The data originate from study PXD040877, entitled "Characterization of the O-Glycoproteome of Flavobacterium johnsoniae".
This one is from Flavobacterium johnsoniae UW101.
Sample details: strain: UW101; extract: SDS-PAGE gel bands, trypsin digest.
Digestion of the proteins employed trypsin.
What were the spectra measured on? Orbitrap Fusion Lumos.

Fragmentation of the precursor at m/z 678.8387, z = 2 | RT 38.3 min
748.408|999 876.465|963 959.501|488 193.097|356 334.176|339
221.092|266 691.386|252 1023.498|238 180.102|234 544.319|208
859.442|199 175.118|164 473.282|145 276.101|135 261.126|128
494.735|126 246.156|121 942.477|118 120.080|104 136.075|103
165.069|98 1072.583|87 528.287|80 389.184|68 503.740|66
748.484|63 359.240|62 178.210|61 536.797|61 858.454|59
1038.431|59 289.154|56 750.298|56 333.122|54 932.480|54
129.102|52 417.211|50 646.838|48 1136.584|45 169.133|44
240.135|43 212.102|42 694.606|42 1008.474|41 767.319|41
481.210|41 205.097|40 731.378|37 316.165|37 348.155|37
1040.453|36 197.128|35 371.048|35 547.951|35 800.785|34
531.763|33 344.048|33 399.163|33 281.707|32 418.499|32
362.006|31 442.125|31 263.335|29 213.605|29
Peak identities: y1 +R at 175.118, y2 +A at 246.156, y3 +L at 359.240, y4 +N at 473.282, y5 +A at 544.319, y6 +F at 691.386, y7 +G at 748.408, y8 +Q at 876.465, y9 +M[Oxidation] at 1023.498, y10 +L at 1136.584, b2 +GY at 221.092, b3 +L at 334.176, b4 +M[Oxidation] at 481.210, y7-NH3 at 731.378, y8-NH3 at 859.442, y9-CH4SO at 959.501, y9-NH3²⁺ at 503.740, y10-CH4SO at 1072.583, b3-H2O at 316.165, b4-CH4SO at 417.211, a2 at 193.097, parent-CH4SO²⁺ at 646.838, internal GF at 205.097, internal LM[Oxidation] at 261.126, internal M[Oxidation]Q at 276.101, internal M[Oxidation]QG at 333.122, internal LM[Oxidation]Q at 389.184, imm(F) at 120.080, imm(Y) at 136.075
Sequence: GYLM[Oxidation]QGFANLAR (confidence 99%)
Theoretical neutral mass: 1355.6656 Da
Precursor mass error: -2.0 ppm
Share of listed intensity explained: 75%
Bonds covered: 10 of 11
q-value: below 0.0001
Species: Flavobacterium johnsoniae